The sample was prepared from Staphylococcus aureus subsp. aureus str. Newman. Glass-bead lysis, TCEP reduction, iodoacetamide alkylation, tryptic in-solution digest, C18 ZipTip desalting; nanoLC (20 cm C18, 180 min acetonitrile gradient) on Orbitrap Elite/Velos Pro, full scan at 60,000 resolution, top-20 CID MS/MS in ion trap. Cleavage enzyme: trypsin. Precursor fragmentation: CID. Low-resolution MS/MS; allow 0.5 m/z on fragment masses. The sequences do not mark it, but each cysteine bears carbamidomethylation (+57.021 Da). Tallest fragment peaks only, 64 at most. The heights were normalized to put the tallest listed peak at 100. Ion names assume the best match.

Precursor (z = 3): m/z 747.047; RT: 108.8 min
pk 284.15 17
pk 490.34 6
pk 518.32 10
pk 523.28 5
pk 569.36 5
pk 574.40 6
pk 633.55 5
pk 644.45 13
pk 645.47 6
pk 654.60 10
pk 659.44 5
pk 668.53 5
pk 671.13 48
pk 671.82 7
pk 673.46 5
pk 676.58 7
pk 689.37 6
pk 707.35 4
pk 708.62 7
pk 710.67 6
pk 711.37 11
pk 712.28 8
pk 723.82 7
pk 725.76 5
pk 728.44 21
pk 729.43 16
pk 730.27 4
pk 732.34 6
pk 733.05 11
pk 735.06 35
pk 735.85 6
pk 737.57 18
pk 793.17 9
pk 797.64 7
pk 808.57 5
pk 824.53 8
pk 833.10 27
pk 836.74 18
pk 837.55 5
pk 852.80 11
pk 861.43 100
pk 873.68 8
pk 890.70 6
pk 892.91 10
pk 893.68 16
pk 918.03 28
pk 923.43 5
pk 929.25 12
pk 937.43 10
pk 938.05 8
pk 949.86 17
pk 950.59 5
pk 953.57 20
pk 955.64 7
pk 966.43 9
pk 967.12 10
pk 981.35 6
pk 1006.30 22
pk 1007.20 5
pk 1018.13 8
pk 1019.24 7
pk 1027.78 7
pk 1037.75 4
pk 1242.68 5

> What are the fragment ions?
861.43: y16^2, 918.03: y17^2, 833.10: y15^2, 953.57: y18^2, 733.05: y13^2, 518.32: b5, 1018.13: y19^2, 797.64: y14^2, 676.58: y12^2, 574.40: y5, 950.59: b18^2

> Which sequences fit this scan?
GFEALGAEIHLENGNIYANAK(+8)
Reliability: very high
Next best: nothing close

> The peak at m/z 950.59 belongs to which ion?
That peak, m/z 950.59, is b18^2: the first 18 residues (GFEALGAEIHLENGNIYA), charge 2+.

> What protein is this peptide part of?
UDP-N-acetylglucosamine 1-carboxyvinyltransferase 1 (murA1, Q931H5), residues 132 to 152.